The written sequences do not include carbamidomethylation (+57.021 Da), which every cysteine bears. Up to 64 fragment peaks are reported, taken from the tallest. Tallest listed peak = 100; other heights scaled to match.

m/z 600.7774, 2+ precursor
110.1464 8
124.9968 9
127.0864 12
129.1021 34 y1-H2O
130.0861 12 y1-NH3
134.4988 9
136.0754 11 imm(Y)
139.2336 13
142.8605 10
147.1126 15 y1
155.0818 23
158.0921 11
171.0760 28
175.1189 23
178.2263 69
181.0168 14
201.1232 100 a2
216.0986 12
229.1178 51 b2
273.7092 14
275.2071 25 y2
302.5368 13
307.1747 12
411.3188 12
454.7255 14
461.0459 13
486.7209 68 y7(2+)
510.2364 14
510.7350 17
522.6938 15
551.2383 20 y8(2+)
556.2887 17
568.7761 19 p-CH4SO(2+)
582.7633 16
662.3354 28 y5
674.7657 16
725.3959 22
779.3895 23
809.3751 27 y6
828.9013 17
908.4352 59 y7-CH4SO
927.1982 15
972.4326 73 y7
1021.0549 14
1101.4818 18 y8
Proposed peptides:
* VEYM(+15.99)EEEKK, confident
Mods: oxidation on M4; Molecular formula: C51H81N11O20S; Calculated mass: 1199.5380 Da; Mass error: +1.9 ppm; Explained intensity: 53%; Bonds covered: 6 of 8; Taxon: Homo sapiens; Measured neutral mass: 1199.540 Da

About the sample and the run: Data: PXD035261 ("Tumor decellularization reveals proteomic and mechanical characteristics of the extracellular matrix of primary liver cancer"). organism=Homo sapiens. The proteins had been digested by trypsin. For these measurements the instrument was Orbitrap Fusion Lumos and fragmentation was done by HCD.